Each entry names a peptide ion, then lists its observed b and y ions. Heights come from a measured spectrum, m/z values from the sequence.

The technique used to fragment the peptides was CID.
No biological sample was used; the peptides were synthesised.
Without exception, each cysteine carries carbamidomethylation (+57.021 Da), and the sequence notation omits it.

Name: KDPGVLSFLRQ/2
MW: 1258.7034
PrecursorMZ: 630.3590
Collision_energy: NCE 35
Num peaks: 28
244.129 18 b2
303.178 5 y2
325.685 2 y5^2
341.182 5 b3
349.198 4 b7^2
382.227 5 y6^2
398.203 4 b4
416.262 11 y3
422.732 2 b8^2
431.761 5 y7^2
460.272 5 y8^2
479.274 5 b9^2
497.272 16 b5
508.798 61 y9^2
557.324 77 b10^2
563.330 23 y4
566.311 37 y10^2
610.356 23 b6
650.362 26 y5
697.388 5 b7
763.446 46 y6
844.456 5 b8
862.515 19 y7
919.536 7 y8
957.540 4 b9
1016.589 100 y9
1113.641 39 b10
1131.616 18 y10

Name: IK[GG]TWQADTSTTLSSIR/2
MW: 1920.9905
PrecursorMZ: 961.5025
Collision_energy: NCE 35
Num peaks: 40
288.203 2 y2
356.229 28 b2
375.235 13 y3
432.743 1 y8^2
457.277 23 b3
462.267 33 y4
483.267 1 y9^2
529.767 5 b8^2
540.780 3 y10^2
575.351 20 y5
576.299 4 y11^2
623.807 2 b10^2
640.328 2 y12^2
643.356 16 b4
674.331 6 b11^2
676.399 26 y6
730.873 2 b12^2
733.368 4 y13^2
771.415 30 b5
774.389 3 b13^2
777.446 23 y7
783.892 1 y14^2
842.452 29 b6
864.479 36 y8
874.447 2 b15^2
904.961 66 y15^2
965.526 11 y9
1058.526 13 b8
1080.553 59 y10
1145.559 9 b9
1151.590 96 y11
1246.606 9 b10
1279.649 52 y12
1347.654 7 b11
1460.738 20 b12
1465.728 54 y13
1547.770 9 b13
1566.776 100 y14
1634.802 3 b14
1747.886 7 b15

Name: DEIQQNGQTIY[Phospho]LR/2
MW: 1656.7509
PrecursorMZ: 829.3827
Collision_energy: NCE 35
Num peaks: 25
245.077 3 b2
288.203 6 y2
358.161 7 b3
486.219 9 b4
522.747 2 y8^2
531.233 100 y3
586.777 3 y9^2
614.278 10 b5
644.317 18 y4
650.806 29 y10^2
707.348 32 y11^2
728.321 14 b6
745.364 39 y5
771.869 21 y12^2
785.342 16 b7
873.423 2 y6
913.401 14 b8
930.444 37 y7
1014.449 8 b9
1044.487 36 y8
1127.533 25 b10
1172.546 6 y9
1300.604 2 y10
1370.562 11 b11
1483.646 6 b12

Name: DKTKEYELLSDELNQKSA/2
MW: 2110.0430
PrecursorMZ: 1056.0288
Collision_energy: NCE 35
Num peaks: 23
305.182 2 y3
345.177 2 b3
433.241 4 y4
473.272 8 b4
547.283 14 y5
560.798 2 b9^2
602.314 8 b5
660.367 16 y6
661.827 12 b11^2
755.375 4 y13^2
765.378 22 b6
782.891 6 b13^2
789.410 50 y7
819.896 4 y14^2
839.912 6 b14^2
883.944 16 y15^2
894.420 40 b7
903.941 8 b15^2
904.437 76 y8
934.468 4 y16^2
967.989 22 b16^2
991.469 100 y9
1007.504 52 b8

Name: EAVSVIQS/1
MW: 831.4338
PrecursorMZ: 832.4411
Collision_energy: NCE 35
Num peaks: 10
300.155 6 b3
347.193 20 y3
387.187 10 b4
446.261 6 y4
486.256 57 b5
533.293 19 y5
599.340 98 b6
632.361 12 y6
703.398 1 y7
727.398 100 b7

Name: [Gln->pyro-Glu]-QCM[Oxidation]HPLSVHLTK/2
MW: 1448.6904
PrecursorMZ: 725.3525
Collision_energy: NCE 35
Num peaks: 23
248.160 6 y2
361.245 7 y3
419.105 4 b3
498.303 16 y4
516.303 7 y9^2
545.234 31 b9^2
556.164 31 b4
589.821 4 y10^2
597.372 8 y5
601.776 16 b10^2
652.300 19 b11^2
653.217 10 b5
669.836 1 y11^2
684.404 44 y6
766.301 16 b6
797.488 5 y7
853.333 4 b7
894.541 100 y8
952.402 8 b8
1031.600 5 y9
1089.460 14 b9
1202.545 17 b10
1303.592 3 b11

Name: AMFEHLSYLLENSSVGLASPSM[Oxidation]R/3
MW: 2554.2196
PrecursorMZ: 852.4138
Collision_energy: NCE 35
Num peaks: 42
408.689 2 b7^2
409.186 1 y3
467.245 2 y9^2
479.196 1 b4
506.239 63 y4
546.763 1 b9^2
593.271 100 y5
603.305 2 b10^2
611.298 1 y12^2
616.255 2 b5
664.308 48 y6
667.826 2 b11^2
675.820 2 y13^2
724.848 4 b12^2
729.339 2 b6
732.362 5 y14^2
768.364 8 b13^2
777.392 15 y7
788.904 3 y15^2
811.880 5 b14^2
816.371 15 b7
834.414 76 y8
861.414 4 b15^2
889.925 17 b16^2
913.951 1 y17^2
933.482 12 y9
946.467 43 b17^2
970.493 1 y18^2
979.434 3 b8
981.985 94 b18^2
1020.514 7 y10
1025.501 92 b19^2
1074.027 2 b20^2
1092.518 6 b9
1107.546 2 y11
1117.544 2 b21^2
1191.061 4 b22^2
1205.602 8 b10
1221.589 3 y12
1334.645 5 b11
1448.688 2 b12
1535.720 2 b13

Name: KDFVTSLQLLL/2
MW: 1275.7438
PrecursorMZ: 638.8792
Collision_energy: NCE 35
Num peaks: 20
244.129 2 b2
245.186 11 y2
358.270 6 y3
391.198 2 b3
460.248 2 b8^2
486.329 14 y4
490.266 28 b4
516.790 53 b9^2
573.332 100 b10^2
591.314 23 b5
599.413 8 y5
678.346 6 b6
686.445 9 y6
787.492 16 y7
791.430 26 b7
886.561 3 y8
919.488 24 b8
1032.572 61 b9
1033.629 32 y9
1145.656 6 b10

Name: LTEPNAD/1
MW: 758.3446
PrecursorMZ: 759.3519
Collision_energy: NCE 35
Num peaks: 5
319.125 2 y3
416.178 100 y4
545.220 15 y5
555.277 5 b5
626.314 48 b6

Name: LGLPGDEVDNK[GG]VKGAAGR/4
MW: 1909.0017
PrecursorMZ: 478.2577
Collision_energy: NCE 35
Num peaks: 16
171.113 1 b2
284.197 3 b3
338.865 1 y9^3
377.207 1 y10^3
410.230 3 y11^3
431.236 2 y5
453.244 1 y12^3
507.794 2 y9^2
510.594 1 y14^3
536.618 4 b15^3
542.945 100 y15^3
565.307 12 y10^2
580.639 16 y16^3
599.646 14 y17^3
614.841 4 y11^2
682.341 3 b7

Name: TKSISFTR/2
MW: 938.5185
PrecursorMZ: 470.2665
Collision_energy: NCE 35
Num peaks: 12
175.119 4 y1
230.150 26 b2
276.167 2 y2
317.182 6 b3
419.743 9 y7^2
423.235 5 y3
430.266 8 b4
510.267 16 y4
517.298 2 b5
623.351 18 y5
710.383 100 y6
765.414 2 b7

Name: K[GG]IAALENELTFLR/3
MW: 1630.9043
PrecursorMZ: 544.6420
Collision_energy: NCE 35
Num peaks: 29
175.119 4 y1
268.663 2 y4^2
288.203 13 y2
306.197 1 b5^2
325.205 8 y5^2
356.229 11 b2
370.719 9 b6^2
389.727 3 y6^2
427.266 16 b3
435.271 56 y3
446.748 18 y7^2
492.261 81 b8^2
498.303 11 b4
511.269 5 y8^2
536.319 100 y4
567.811 3 y9^2
599.327 31 b10^2
603.330 2 y10^2
611.388 20 b5
638.848 5 y11^2
649.403 70 y5
672.862 11 b11^2
695.390 11 y12^2
729.404 7 b12^2
740.430 32 b6
778.446 8 y6
854.473 7 b7
892.489 5 y7
983.516 13 b8